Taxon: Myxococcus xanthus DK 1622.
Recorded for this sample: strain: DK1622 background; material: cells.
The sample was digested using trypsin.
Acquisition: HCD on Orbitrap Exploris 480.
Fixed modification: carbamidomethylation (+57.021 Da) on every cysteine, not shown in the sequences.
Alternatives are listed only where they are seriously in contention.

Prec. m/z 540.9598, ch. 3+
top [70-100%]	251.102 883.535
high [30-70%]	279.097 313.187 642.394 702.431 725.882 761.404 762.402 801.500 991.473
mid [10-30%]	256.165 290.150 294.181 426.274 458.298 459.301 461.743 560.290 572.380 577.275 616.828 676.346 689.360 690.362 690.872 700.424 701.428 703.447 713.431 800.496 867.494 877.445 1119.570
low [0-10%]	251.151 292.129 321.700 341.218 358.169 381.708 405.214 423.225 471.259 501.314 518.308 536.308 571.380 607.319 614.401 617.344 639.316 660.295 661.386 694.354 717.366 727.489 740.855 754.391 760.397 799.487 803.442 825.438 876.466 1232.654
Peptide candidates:
1) VAAFLKNDPELEFK (firm, 99%)
Mods: none; Chemical formula: C76H117N17O22; Calculated mass: 1619.8559 Da; Intensity explained: 29%; Bond coverage: 10 of 13; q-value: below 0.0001; Source protein: NADH-quinone oxidoreductase subunit C (nuoC, Q1D8S6); Residues: 19-32; Protein's organism: Myxococcus xanthus; Observed mass: 1619.858 Da
Peak identities: y2 (294.181), y3 (423.225), y4 (536.308), y6 (762.402), y6^2 (381.708), y8 (991.473), y9 (1119.570), y9^2 (560.290), y10 (1232.654), y10^2 (616.828), y11^2 (690.362), y12^2 (725.882), y13^2 (761.404), y3-18 (405.214), y12-17^2 (717.366), AAF internal (290.150), LKND internal (471.259)
Looks chimeric with: GFSIVAAEMR (2+), giving b3 (292.129), y5 (577.275), y6 (676.346), y8 (876.466)